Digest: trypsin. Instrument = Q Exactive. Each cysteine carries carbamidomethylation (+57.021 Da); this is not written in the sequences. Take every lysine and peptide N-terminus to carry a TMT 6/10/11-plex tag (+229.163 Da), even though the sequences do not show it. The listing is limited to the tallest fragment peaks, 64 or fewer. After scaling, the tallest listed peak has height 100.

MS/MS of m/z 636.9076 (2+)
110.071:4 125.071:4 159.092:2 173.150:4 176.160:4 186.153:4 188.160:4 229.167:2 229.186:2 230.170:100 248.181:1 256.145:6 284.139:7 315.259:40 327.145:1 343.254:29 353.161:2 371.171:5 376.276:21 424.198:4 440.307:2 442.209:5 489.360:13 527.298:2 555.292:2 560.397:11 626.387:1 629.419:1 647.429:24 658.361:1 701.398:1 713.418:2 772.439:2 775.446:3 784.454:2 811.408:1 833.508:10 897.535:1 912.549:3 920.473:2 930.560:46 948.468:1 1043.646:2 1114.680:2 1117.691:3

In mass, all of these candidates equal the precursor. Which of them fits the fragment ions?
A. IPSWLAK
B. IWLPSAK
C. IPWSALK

Candidate C. A count of matched b and y ions gives 8 for A, 4 for B and 12 for C.

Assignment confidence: 99%
Fragment assignments:
| m/z | ion |
|---|---|
| 376.28 | y1 +K |
| 489.36 | y2 +L |
| 560.40 | y3 +A |
| 647.43 | y4 +S |
| 833.51 | y5 +W |
| 930.56 | y6 +P |
| 343.25 | b1 +I |
| 440.31 | b2 +P |
| 626.39 | b3 +W |
| 713.42 | b4 +S |
| 784.45 | b5 +A |
| 897.54 | b6 +L |
| 629.42 | y4-H2O |
| 912.55 | y6-H2O |
| 315.26 | a1 |
| 256.15 | internal-PW-CO |
| 284.14 | internal-PW |
| 353.16 | internal-PWS-H2O |
| 371.17 | internal-PWS |
| 442.21 | internal-PWSA |
| 555.29 | internal-PWSAL |
| 159.09 | imm(W) |
| 230.17 | whole tag |